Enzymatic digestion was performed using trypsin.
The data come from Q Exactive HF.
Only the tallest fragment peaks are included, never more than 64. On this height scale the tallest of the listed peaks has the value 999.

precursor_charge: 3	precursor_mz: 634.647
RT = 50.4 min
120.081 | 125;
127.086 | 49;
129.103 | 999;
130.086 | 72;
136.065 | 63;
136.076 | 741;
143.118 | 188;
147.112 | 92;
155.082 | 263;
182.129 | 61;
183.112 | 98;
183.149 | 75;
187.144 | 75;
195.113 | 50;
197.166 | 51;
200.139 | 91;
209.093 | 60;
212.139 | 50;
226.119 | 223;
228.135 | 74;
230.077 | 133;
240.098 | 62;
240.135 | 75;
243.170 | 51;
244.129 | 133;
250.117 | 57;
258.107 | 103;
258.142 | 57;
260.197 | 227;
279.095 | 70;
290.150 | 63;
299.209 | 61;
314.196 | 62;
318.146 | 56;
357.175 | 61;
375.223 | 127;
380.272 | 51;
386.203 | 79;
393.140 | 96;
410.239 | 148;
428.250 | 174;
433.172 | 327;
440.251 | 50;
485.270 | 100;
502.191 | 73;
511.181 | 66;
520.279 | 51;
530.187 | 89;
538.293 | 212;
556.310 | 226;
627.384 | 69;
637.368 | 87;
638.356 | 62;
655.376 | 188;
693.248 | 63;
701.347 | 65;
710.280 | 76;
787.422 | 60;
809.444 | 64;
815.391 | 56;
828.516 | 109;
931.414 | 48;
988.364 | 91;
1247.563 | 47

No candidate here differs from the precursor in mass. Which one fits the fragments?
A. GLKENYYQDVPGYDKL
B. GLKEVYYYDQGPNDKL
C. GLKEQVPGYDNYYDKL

Final answer: C, GLKEQVPGYDNYYDKL. Matching b and y ions: 5 for A, 5 for B and 11 for C.

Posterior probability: 99%
Marked peaks: Y immonium (136.08), a2 (143.12), y2-NH3 (243.17), y2 (260.20), b3 (299.21), internal PGY (318.15), internal EQV (357.18), y3 (375.22), internal KEQ (386.20), internal YDN (393.14), b4-H2O (410.24), b4 (428.25), internal PGYD (433.17), internal KEQV (485.27), y4-H2O (520.28), y4 (538.29), b5 (556.31), a6 (627.38), b6-H2O (637.37), b6-NH3 (638.36), b6 (655.38), y5 (701.35), internal PGYDNY (710.28), b8 (809.44), y6 (815.39), y10 (1247.56)